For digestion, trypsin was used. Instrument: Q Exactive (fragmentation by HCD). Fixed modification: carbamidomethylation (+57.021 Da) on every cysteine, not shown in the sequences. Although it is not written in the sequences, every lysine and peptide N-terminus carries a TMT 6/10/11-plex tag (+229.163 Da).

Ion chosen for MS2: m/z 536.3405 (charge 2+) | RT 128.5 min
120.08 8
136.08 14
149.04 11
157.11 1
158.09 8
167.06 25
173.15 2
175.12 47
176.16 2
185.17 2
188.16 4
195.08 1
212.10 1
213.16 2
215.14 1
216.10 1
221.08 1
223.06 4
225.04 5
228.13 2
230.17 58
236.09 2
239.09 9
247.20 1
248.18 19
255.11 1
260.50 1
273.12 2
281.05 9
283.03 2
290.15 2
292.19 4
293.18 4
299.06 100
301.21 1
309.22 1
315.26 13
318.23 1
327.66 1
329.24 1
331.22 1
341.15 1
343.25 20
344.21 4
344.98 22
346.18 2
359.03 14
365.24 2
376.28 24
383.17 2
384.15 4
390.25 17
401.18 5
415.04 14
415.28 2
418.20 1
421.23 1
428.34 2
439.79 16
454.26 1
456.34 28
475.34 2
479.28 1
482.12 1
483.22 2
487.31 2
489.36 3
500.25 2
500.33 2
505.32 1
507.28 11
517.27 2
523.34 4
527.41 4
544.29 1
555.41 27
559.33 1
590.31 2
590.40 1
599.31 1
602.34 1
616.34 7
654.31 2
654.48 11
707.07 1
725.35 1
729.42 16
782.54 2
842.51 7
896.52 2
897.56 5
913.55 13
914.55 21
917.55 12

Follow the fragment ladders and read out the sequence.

A neutral mass of 1070.666 Da follows from the precursor at m/z 536.3405 with charge 2+.

From the C-terminus, the y series, with water plus one proton (19.018) as its origin:
y1 175.12: +156.10 = R
y2 290.15: +115.03 = D
y3 418.20: +128.05 = Q
y4 517.27: +99.07 = V
y5 616.34: +99.07 = V
y6 729.42: +113.08 = L/I
How far from the last y ion to MH+? 342.25 = L/I with the terminal +229.16

b fragments, read from the N-terminus, starting with one proton (1.007):
b1 343.25: +342.24 = L/I with the terminal +229.16
b2 456.34: +113.09 = L/I
b3 555.41: +99.07 = V
b4 654.48: +99.07 = V
b5 782.54: +128.06 = Q
b6 897.56: +115.02 = D
Last b -> MH+ - H2O (whole peptide): 156.10 = R

The spectrum matches ILVVQDR, whose calculated mass is 1070.665 Da. The steps do not tell L from I, so the letters chosen there are not shown by the ladders.

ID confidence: 0.99
Explained peaks: whole tag 230.17, y1 175.12, b2 456.34, b3 555.41, b1 343.25, y6 729.42, a1 315.26, b4 654.48, y1-NH3 158.09, y5 616.34, b6 897.56, y3-NH3 401.18, a3 527.41, y2 290.15, y2-NH3 273.12, y4-NH3 500.25, y4 517.27, a2 428.34, b5 782.54, y3 418.20, y5-NH3 599.31, y1-H2O 157.11